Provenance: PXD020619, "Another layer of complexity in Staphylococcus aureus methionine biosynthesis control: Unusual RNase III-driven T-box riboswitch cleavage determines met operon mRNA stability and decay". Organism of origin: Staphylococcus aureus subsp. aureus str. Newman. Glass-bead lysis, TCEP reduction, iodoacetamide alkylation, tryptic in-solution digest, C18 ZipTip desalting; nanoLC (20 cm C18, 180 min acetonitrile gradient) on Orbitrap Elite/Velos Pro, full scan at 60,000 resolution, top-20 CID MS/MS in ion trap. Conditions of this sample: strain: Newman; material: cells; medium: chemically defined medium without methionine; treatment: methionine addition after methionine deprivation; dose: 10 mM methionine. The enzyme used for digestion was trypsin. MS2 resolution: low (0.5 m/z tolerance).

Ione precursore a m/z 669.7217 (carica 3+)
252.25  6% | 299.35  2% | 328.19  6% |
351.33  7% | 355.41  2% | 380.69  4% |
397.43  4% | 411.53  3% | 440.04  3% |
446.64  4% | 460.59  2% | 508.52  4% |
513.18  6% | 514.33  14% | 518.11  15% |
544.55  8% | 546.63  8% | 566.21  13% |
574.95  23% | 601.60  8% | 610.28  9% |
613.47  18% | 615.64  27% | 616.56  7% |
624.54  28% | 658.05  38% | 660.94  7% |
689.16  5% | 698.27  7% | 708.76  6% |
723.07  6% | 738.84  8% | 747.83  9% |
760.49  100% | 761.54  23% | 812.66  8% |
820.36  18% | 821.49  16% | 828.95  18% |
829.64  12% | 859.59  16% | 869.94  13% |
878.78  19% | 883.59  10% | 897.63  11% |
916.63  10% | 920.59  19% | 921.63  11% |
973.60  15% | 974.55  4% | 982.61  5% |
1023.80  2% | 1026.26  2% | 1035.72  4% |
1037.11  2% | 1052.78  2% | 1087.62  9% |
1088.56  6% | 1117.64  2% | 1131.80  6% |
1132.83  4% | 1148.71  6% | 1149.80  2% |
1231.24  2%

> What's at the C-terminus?
K (lysine).

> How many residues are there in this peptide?
Number of residues: 19.

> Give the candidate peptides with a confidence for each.
ITALHTALVNGGVFVYVPK[Label:13C(6)15N(2)]
Probability: 99%

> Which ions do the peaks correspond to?
y(2) (252.25), y(3) (351.33), y(6)++ (380.69), b(8)++ (411.53), y(4) (514.33), b(10)++ (518.11), y(10)++ (544.55), b(11)++ (546.63), b(12)++ or y(16)+++ (574.95), y(5) (613.47), b(13)-H2O++ (615.64), b(13)++ (624.54), b(15)++ (747.83), y(6) (760.49), y(6) iso1 (761.54), b(16)++ (828.95), y(7) (859.59), b(17)++ (878.78), y(8) (916.63), b(9) (920.59), b(9) iso1 (921.63), y(9) (973.60), y(9) iso1 (974.55), y(10) (1087.62), y(10) iso1 (1088.56), b(12) (1148.71), b(12) iso1 (1149.80)

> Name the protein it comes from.
FeS assembly protein SufD (sufD, A0A0H3KFA1), residues 144 to 162.

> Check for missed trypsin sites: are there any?
None.